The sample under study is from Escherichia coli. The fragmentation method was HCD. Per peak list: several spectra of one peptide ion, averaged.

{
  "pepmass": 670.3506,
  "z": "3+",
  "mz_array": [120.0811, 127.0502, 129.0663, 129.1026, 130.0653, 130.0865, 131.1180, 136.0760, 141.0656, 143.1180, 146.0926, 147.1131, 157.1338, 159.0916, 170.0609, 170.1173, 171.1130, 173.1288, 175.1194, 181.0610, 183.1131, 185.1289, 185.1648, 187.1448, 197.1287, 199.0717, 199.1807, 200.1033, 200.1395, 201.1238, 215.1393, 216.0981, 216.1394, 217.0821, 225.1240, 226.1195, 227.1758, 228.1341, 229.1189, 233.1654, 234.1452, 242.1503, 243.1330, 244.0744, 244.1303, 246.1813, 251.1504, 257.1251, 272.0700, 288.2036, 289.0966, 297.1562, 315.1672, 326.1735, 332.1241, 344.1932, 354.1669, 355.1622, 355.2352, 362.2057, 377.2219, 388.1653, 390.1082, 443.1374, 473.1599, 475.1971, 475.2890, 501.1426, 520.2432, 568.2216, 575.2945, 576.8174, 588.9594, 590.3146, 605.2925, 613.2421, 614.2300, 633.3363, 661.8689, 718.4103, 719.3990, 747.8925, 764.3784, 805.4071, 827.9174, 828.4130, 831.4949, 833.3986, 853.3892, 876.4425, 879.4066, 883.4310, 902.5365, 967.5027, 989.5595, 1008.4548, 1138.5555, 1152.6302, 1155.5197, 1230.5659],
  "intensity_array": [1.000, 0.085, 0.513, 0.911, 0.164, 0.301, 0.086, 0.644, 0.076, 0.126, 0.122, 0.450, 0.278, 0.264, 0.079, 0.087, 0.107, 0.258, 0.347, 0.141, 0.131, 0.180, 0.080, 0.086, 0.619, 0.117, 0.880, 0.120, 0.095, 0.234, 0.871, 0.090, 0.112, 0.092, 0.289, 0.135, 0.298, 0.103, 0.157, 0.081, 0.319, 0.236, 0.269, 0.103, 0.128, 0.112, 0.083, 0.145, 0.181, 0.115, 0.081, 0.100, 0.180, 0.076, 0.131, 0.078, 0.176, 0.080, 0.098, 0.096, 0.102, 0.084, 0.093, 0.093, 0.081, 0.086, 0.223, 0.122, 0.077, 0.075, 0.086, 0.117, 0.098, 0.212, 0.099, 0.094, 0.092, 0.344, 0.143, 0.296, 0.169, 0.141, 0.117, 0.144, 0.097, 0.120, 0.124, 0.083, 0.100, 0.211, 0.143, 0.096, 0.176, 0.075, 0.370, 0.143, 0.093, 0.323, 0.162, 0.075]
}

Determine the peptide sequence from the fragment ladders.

The precursor m/z of 670.3506 at charge 3+ translates to a neutral mass of 2008.030 Da.

y ions read from the C-terminal end; the starting point is water plus a proton (19.018):
y1 147.1131: +128.0953 = K
y2 234.1452: +87.0321 = S
y3 362.2057: +128.0605 = Q
y4 475.2890: +113.0833 = L/I
y5 590.3146: +115.0256 = D
y6 718.4103: +128.0957 = K
y7 831.4949: +113.0846 = L/I
y8 902.5365: +71.0416 = A
y9 989.5595: +87.0230 = S
y10 1152.6302: +163.0707 = Y
Gap from the last y ion to MH+: 856.41 = an unread stretch

b ladder, starting at 1.007 for a proton, read from the N-terminus:
b2 227.1758: +226.1685 = a gap consistent with L/I + L/I
b3 355.2352: +128.0594 = Q

The complement of y 1152.6302 lies 502.18 from b 355.2352: an unread stretch

So far the sequence reads {226.1685}Q{502.18}YSALKDLQSK, with masses in place of the unread parts. L stands for leucine or isoleucine, which have the same mass.

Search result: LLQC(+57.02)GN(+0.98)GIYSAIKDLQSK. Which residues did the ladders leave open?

LL weighs 226.168, for the gap of 226.1685.
C(+57.02)GN(+0.98)GI weighs 502.185, for the gap of 502.18.
The whole peptide comes to 2008.030 Da, against 2008.030 measured.

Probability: 99%
Ion assignments:
mz,ion
129.1026,y1-H2O
130.0865,y1-NH3
136.0760,imm Y
147.1131,y1
199.1807,a2
227.1758,b2
234.1452,y2
344.1932,y3-H2O
355.2352,b3
362.2057,y3
390.1082,internal-C(+57.02)GN(+0.98)G
475.2890,y4
576.8174,y10^2+
590.3146,y5
661.8689,y12^2+
718.4103,y6
747.8925,y14^2+
827.9174,y15^2+
828.4130,y15^2+ iso1
831.4949,y7
883.4310,y16-NH3^2+
902.5365,y8
989.5595,y9
1152.6302,y10